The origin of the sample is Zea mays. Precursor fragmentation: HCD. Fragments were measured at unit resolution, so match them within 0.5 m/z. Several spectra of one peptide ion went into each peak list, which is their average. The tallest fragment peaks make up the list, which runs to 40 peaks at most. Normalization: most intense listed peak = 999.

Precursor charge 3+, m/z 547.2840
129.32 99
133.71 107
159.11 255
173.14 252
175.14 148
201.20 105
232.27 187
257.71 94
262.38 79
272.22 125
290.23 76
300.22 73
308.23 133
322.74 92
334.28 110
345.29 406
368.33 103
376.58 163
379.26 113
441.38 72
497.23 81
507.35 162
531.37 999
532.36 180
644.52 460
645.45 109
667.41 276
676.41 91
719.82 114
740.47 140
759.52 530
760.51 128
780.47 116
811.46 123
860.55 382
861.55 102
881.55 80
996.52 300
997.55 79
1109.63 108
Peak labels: y1 (175.14), y2 (232.27), y3 (345.29), y3^2 (173.14), y4 (531.37), y5 (644.52), y5^2 (322.74), y6 (759.52), y7 (860.55), b3 (308.23), b4 (379.26), b5 (507.35), b6 (667.41), b6^2 (334.28), b7 (780.47), b8 (881.55), b8^2 (441.38), b9 (996.52), b10 (1109.63), b3-H2O (290.23), Imm-W (159.11), y4 M+1 (532.36), y5 M+1 (645.45), y6 M+1 (760.51), y7 M+1 (861.55), b9 M+1 (997.55)
Likeliest peptide: GLHAQC[Carbamidomethyl]LTDIWIGR - very strong, 99%
Modifications: carbamidomethylation on C6
Elemental formula: C72H114N22O20S
Monoisotopic mass: 1638.8300 Da
Backbone bonds with an ion: 11 of 13